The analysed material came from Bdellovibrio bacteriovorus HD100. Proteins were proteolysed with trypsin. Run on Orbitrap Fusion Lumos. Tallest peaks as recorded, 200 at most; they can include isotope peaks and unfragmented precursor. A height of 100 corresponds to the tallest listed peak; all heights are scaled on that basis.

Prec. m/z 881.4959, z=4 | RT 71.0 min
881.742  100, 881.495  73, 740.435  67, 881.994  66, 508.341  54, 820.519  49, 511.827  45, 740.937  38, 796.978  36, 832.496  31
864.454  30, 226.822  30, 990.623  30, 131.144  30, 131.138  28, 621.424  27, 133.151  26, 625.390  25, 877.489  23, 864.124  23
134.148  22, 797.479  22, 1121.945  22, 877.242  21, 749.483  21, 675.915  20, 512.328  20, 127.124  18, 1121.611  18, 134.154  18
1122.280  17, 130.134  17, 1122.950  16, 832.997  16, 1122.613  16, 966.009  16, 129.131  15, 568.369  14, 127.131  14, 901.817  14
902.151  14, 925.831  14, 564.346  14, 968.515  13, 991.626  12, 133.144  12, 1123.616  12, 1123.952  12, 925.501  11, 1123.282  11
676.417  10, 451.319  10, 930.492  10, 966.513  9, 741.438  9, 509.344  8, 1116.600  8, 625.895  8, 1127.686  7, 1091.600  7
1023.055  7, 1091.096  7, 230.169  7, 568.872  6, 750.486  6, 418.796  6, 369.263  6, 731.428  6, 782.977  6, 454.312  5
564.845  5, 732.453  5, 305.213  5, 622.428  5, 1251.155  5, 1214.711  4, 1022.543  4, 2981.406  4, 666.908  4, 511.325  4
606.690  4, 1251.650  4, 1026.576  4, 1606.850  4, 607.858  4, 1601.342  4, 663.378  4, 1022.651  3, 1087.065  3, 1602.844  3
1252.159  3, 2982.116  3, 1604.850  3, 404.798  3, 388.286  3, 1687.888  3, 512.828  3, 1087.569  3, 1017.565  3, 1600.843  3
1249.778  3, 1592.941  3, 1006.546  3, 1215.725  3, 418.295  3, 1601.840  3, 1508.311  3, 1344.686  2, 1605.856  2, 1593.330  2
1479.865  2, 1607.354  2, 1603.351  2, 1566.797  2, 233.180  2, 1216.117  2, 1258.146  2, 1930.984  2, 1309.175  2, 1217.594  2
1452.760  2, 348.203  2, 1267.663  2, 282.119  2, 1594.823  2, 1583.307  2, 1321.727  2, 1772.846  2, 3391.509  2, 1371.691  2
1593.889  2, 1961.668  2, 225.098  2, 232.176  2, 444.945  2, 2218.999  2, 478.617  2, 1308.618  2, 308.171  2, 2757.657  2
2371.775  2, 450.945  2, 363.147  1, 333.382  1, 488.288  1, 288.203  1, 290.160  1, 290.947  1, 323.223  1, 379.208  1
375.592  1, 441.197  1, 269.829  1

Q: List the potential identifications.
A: [TMTpro]-K[TMTpro]VADLNTEIATASEEQSHGIAQIGK[TMTpro] [secure]

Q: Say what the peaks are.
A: y1 451.32, y2 508.34, y3 621.42, y4 749.48, y5 820.52, y7 990.62, y8 1127.69, y8^2+ 564.35, y9 1214.71, y9^2+ 607.86, y13 1687.89, y15^2+ 930.49, y16^2+ 966.01, y17^2+ 1022.54, y18^2+ 1087.07, y21^2+ 1251.16, b1^2+ 369.26, b2^2+ 418.80, b3^2+ 454.31, b4 1022.65, b4^2+ 511.83, b5^2+ 568.37, b6 1249.78, b6^2+ 625.39, b7^2+ 675.92, b8 1479.87, b8^2+ 740.44, b9 1592.94, b9^2+ 796.98, b10^2+ 832.50, b14^2+ 1026.58, b15^2+ 1091.10, b19^3+ 864.12, b20^3+ 901.82, b21^3+ 925.50, b23^2+ 1508.31, y4-17 732.45, y10-17^2+ 663.38, b7-18^2+ 666.91, b8-18^2+ 731.43, b14-18^2+ 1017.57, p-17^4+ 877.24, p^4+ 881.50, SH internal 225.10, SHG internal 282.12, HGI internal 308.17, HGIA internal 379.21, tag ion 305.21, reporter ion 127.12, reporter ion 127.13, reporter ion 129.13, reporter ion 130.13, reporter ion 131.14, reporter ion 131.14, reporter ion 133.14, reporter ion 133.15, reporter ion 134.15, reporter ion 134.15, y2 iso1 509.34, b4^2+ iso1 512.33, b4^2+ iso2 512.83, y8^2+ iso1 564.85, b5^2+ iso1 568.87, y3 iso1 622.43, b6^2+ iso1 625.90, b7^2+ iso1 676.42, b8^2+ iso1 740.94, b8^2+ iso2 741.44, y4 iso1 750.49, b9^2+ iso1 797.48, b10^2+ iso1 833.00, b19^3+ iso1 864.45, p-17^4+ iso1 877.49, p^4+ iso1 881.74, p^4+ iso2 881.99, b20^3+ iso1 902.15, b21^3+ iso1 925.83, y16^2+ iso1 966.51, y7 iso1 991.63, y18^2+ iso1 1087.57, b15^2+ iso1 1091.60, y21^2+ iso1 1251.65, y21^2+ iso2 1252.16

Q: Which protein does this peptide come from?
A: Mcp protein (mcp, Q6MPC5), residues 409 to 433.